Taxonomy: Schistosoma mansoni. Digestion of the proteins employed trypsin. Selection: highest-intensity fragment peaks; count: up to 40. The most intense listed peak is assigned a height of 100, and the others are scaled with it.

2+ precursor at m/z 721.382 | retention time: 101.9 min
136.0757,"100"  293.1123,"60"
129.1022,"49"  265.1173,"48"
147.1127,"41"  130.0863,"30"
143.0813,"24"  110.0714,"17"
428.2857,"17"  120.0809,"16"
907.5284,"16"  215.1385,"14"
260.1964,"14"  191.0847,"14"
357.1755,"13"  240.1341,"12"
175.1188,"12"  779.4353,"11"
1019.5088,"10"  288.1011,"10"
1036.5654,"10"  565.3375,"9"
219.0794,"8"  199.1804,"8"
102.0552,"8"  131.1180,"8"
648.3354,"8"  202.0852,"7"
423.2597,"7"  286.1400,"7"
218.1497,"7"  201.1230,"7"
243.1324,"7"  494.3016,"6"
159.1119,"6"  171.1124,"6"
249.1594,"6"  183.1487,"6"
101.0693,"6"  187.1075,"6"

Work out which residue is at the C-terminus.
It is lysine (K).

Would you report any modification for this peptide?
Nope.

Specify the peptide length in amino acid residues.
It has 12 residues.

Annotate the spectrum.
147.11 y1 +K, 260.20 y2 +I, 423.26 y3 +Y, 494.30 y4 +A, 565.34 y5 +A, 779.44 y7 +DV, 907.53 y8 +K, 1036.57 y9 +E, 293.11 b2 +YE, 1019.51 b9, 648.34 b11^2+ +YI, 129.10 y1-H2O, 130.09 y1-NH3, 265.12 a2, 143.08 internal-AA, 171.11 internal-VA, 286.14 internal-DVA, 357.18 internal-DVAA, 102.06 imm. E, 136.08 imm. Y

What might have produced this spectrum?
YEIEKDVAAYIK, probability 99%

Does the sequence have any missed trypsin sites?
1: after K5.

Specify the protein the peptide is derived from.
Probable dynein light chain (Q94748), residues 32 to 43.

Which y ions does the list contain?
y1, y2, y3, y4, y5, y7, y8 and y9.